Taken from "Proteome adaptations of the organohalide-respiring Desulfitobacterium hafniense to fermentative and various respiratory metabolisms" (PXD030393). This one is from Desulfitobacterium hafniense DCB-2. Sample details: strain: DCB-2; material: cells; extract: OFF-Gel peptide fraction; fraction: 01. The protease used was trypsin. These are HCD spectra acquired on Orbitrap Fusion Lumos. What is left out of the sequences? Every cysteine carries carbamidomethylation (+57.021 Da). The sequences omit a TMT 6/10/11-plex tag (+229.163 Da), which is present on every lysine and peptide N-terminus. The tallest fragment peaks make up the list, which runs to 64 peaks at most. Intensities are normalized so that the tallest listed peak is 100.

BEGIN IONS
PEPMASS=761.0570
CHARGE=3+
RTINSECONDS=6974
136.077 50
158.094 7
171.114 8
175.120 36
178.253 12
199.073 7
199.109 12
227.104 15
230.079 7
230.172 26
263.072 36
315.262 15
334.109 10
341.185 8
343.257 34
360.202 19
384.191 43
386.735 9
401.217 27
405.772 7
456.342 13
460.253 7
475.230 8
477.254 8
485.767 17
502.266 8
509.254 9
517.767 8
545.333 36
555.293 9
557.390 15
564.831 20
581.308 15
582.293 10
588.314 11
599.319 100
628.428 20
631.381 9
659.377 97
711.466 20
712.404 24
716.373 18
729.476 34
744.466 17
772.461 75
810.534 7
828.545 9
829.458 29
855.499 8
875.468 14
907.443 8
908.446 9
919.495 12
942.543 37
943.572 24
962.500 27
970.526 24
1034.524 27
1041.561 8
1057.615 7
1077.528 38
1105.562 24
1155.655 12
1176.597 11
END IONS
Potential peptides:
- IW(+15.99)NLM(+15.99)DAVDSYIPTPER [fairly confident, 90%]
PTMs: oxidation on W2 and oxidation on M5
Molecular formula: C99[13C]4H158N23[15N]O32S
Precursor mass error: +8.4 ppm
Bond coverage: 15 of 16
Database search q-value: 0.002
From protein: Elongation factor Tu (tuf, B8G1W4)
Taxon: Desulfitobacterium hafniense
Marked peaks: y1 +R = 175.120, y3 +PE = 401.217, y4 +T = 502.266, y5 +P = 599.319, y6 +I = 712.404, y7 +Y = 875.468, y8 +S = 962.500, y9 +D = 1077.528, y10 +V = 1176.597, b1 +I = 343.257, b2 +W(+15.99) = 545.333, b3 +N = 659.377, b4 +L = 772.461, b5 +M(+15.99) = 919.495, b6 +D = 1034.524, b7 +A = 1105.562, y1-NH3 = 158.094, y3-NH3 = 384.191, y5-H2O = 581.308, y5-NH3 = 582.293, b5-CH4SO = 855.499, b6-CH4SO = 970.526, b7-CH4SO = 1041.561, a1 = 315.262, a3 = 631.381, a4 = 744.466, int. AV = 171.114, int. PT = 199.109, int. PE = 227.104, int. M(+15.99)D = 263.072, int. M(+15.99)DA = 334.109, immonium Y = 136.077, whole tag = 230.172